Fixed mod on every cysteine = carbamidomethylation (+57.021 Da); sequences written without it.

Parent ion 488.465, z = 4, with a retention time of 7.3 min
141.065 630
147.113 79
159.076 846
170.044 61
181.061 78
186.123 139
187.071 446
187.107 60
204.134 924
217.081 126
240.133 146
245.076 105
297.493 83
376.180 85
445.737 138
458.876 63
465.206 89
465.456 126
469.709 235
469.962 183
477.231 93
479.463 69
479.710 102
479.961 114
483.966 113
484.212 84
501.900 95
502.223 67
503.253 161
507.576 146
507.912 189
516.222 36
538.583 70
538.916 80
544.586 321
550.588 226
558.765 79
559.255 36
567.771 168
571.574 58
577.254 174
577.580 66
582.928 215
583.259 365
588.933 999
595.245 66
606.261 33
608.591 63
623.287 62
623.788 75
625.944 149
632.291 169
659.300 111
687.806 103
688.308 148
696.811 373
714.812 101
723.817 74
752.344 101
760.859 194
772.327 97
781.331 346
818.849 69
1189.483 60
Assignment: GEDEKEEEDRKETGDGK - highly likely, 90%
Chemical formula: C76H123N23O37
Theoretical neutral mass: 1949.8450 Da
Protein: High mobility group nucleosome-binding domain-containing protein 5 (HMGN5, P82970)
Observed mass: 1949.831 Da
Marked peaks: 147.113 -> y1 | 204.134 -> y2 | 376.180 -> y4 | 477.231 -> y5 | 445.737 -> y8^2 | 297.493 -> y8^3 | 503.253 -> y9^2 | 567.771 -> y10^2 | 632.291 -> y11^2 | 696.811 -> y12^2 | 760.859 -> y13^2 | 507.576 -> y13^3 | 550.588 -> y14^3 | 588.933 -> y15^3 | 187.071 -> b2 | 186.123 -> y2-H2O | 187.107 -> y2-NH3 | 558.765 -> y10-H2O^2 | 559.255 -> y10-NH3^2 | 623.287 -> y11-H2O^2 | 687.806 -> y12-H2O^2 | 752.344 -> y13-NH3^2 | 159.076 -> a2 | 483.966 -> parent-H2O^4 | 484.212 -> parent-NH3^4 | 217.081 -> int ED-CO | 245.076 -> int ED | 507.912 -> y13^3+i | 623.788 -> y11-H2O^2+i | 688.308 -> y12-H2O^2+i

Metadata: Origin (species): Homo sapiens. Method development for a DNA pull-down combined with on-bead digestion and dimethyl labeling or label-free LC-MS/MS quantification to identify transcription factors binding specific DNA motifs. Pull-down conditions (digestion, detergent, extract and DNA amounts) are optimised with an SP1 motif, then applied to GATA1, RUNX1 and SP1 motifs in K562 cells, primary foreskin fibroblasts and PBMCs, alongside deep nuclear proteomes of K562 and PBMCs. Sample conditions: strain: K562; treatment: none (nuclear proteome); extract: nuclear extract, FASP digest; method: label-free, SAX fractionation; fraction: SAX pH 4. Protease for the digest: trypsin. Fragmentation used: HCD.